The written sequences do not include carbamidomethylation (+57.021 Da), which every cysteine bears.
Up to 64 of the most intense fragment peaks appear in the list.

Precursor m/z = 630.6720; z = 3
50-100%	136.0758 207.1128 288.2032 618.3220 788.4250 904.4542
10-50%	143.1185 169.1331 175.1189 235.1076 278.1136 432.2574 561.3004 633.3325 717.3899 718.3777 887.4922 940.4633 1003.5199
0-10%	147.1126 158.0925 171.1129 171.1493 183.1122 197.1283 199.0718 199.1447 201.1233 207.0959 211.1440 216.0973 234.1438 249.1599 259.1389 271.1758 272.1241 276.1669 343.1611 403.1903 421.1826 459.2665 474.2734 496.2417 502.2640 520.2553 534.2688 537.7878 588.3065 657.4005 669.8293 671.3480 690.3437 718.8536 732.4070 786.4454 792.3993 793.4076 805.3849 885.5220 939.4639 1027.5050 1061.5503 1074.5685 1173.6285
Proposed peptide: VPGHELVGDVVAVGEGVTR (0.99)
Modifications: none
Mass error: -3.4 ppm
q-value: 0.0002
Source protein: Enoyl reductase (ER) domain-containing protein (BJF96_g9515, A0A2J8BQV4)
Protein's organism: Verticillium dahliae
Neutral mass: 1888.994 Da
Residues the ladder does not order: V1-P2, G3-E5, G8-D9, G16-V17
Peaks accounted for: 143.1185: internal VA-28; 158.0925: y1-17; 169.1331: a2; 171.1129: internal VA; 171.1493: internal VV-28; 175.1189: y1; 183.1122: internal VT-18; 197.1283: b2; 199.1447: internal VV; 201.1233: internal VT; 259.1389: y2-17; 272.1241: internal VGD; 276.1669: y2; 343.1611: internal VGEG; 421.1826: internal PGHE; 432.2574: y4; 502.2640: b10^2; 520.2553: b5; 534.2688: internal PGHEL; 561.3004: y5; 618.3220: y6; 633.3325: b6; 717.3899: y7; 732.4070: b7; 788.4250: y8; 887.4922: y9; 904.4542: b9; 1003.5199: b10; 1173.6285: b12

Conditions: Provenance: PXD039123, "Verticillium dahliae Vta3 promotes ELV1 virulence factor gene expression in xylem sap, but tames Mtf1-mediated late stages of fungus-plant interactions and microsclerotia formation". The sample is from Verticillium dahliae JR2. The sample: strain: JR2; material: mycelium; medium: potato dextrose medium; time: 5 days growth; extract: GFP-Trap pull-down eluate. Digestion enzyme: trypsin. The data come from Q Exactive HF. Fragments with a clear isotope pattern were recalculated as singly charged ions.